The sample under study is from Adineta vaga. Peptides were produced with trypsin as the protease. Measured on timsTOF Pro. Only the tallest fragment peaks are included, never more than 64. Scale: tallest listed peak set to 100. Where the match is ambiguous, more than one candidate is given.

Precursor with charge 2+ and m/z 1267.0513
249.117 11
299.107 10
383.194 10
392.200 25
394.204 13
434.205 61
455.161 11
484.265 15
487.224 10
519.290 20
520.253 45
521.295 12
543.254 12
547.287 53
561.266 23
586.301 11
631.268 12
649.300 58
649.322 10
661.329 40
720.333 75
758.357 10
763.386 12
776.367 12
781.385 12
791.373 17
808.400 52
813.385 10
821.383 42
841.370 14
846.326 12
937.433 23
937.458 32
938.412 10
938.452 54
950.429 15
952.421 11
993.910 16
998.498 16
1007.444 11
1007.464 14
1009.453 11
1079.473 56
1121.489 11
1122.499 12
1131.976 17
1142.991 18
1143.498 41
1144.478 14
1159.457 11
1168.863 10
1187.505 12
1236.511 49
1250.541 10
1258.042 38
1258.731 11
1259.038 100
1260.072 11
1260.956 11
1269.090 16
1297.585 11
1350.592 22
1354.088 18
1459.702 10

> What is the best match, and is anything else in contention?
TFQGINFESC(+57.02)LDNGETAEQMNK, probability 99%

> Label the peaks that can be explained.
{"y_3": 392.200, "b_4": 434.205, "a_5": 519.290, "y_4": 520.253, "b_5": 547.287, "y_5": 649.300, "b_6": 661.329, "y_6": 720.333, "b_7-NH3": 791.373, "b_7": 808.400, "y_7": 821.383, "b_8": 937.433, "y_8": 950.429, "y_17++": 993.910, "y_9": 1007.444, "y_10": 1121.489, "y_10 isotope": 1122.499, "y_20++": 1142.991, "y_20++ isotope": 1143.498, "y_11": 1236.511, "precursor-H2O++": 1258.042, "b_11": 1297.585}

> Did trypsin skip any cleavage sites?
Missed cleavages: none.